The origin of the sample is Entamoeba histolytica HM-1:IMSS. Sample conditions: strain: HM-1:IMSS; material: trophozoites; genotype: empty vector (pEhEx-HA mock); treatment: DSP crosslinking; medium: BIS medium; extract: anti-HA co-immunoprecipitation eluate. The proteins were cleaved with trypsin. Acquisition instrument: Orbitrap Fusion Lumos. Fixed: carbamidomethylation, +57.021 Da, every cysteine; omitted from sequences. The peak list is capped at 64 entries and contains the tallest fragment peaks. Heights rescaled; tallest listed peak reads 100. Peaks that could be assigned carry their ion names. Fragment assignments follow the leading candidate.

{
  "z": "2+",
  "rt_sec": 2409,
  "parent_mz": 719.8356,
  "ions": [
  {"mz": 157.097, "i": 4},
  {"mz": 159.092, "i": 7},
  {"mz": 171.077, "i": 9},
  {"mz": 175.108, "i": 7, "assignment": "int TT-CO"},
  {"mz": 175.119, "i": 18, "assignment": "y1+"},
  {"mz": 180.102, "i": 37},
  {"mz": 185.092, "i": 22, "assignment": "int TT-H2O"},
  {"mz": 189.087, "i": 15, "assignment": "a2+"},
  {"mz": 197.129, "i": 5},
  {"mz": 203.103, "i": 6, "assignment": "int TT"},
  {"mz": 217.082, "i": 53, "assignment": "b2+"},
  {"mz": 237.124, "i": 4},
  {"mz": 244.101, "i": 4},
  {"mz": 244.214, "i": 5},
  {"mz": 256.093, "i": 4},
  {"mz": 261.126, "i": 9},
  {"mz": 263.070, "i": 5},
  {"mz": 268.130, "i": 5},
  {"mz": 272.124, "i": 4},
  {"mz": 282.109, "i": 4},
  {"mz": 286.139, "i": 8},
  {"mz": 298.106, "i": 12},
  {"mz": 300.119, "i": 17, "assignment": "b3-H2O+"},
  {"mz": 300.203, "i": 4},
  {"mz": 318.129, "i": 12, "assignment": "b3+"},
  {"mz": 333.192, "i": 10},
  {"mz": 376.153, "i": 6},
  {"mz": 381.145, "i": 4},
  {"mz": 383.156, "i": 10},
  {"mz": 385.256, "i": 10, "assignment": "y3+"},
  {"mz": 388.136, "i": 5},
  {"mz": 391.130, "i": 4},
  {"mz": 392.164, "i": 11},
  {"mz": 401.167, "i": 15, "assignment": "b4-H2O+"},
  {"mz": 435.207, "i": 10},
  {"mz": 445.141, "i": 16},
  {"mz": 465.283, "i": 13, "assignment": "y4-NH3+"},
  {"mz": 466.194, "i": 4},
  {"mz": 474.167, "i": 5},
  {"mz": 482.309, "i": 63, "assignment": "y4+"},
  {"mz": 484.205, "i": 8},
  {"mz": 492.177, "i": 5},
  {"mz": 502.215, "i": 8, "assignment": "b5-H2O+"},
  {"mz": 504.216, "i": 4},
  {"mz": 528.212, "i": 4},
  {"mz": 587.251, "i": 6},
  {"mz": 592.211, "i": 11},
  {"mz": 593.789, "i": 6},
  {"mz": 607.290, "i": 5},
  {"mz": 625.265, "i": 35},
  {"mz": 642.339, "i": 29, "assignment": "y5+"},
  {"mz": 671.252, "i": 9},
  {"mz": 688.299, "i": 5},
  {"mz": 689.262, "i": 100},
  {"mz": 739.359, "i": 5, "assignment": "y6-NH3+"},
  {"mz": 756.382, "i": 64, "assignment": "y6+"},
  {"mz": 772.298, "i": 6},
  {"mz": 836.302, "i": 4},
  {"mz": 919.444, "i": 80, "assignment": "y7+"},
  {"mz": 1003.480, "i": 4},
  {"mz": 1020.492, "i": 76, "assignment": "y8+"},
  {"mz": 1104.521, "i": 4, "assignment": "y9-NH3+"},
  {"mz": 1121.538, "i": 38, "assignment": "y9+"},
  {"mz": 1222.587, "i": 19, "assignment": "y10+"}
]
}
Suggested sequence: TDTTTYNCPPIR
Chance of being right: 99%
PTMs: only the fixed ones
Elemental formula: C60H95N17O22S
Bonds covered: 9 of 11
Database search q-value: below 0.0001